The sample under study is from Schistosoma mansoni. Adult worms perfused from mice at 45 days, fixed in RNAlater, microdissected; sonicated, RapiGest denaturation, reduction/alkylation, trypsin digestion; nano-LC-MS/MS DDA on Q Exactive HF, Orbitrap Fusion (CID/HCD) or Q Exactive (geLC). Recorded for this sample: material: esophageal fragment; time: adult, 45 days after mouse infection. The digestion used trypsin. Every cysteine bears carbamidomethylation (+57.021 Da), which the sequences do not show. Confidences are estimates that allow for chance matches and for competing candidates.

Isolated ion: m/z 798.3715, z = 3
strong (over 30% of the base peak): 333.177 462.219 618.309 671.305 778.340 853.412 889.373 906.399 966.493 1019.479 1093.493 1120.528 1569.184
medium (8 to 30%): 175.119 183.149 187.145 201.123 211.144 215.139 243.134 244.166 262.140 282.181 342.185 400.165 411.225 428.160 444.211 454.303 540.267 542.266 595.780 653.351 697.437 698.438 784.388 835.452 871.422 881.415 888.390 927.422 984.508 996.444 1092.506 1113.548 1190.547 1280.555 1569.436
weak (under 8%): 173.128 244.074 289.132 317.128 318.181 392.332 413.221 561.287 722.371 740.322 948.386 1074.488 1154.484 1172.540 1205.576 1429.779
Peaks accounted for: 262.140 y2, 333.177 y3, 462.219 y4, 561.287 y5, 618.309 y6, 778.340 y7, 906.399 y8, 1019.479 y9, 1120.528 y10, 1280.555 y11, 342.185 b3, 413.221 b4, 542.266 b5, 671.305 b6, 784.388 b7, 871.422 b8, 984.508 b9, 1113.548 b10, 444.211 y4-H2O, 888.390 y8-H2O, 889.373 y8-NH3, 1074.488 y19-NH3++, 853.412 b8-H2O, 966.493 b9-H2O, 173.128 internal LS-CO, 183.149 internal PI-CO, 187.145 internal TI-CO, 201.123 internal LS, 211.144 internal PI, 215.139 internal TI, 243.134 internal EL, 282.181 internal PIA, 317.128 internal CGV, 411.225 internal PIAE, 540.267 internal PIAEE, 653.351 internal PIAEEL
ID: MPIAEELSIECTIQCGVEADK (prob. 0.99)
Mods: only the fixed ones | Elemental formula: C99H165N25O37S3 | Precursor error: -1.4 ppm | Intensity explained: 73% | Bonds covered: 17 of 20 | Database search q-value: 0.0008 | Protein match: Transmembrane protein (A0A3Q0KUC1) | Residues: 27-47 | Species: Schistosoma mansoni | Measured neutral mass: 2392.093 Da | Order taken from the database: M1-I3, D20-K21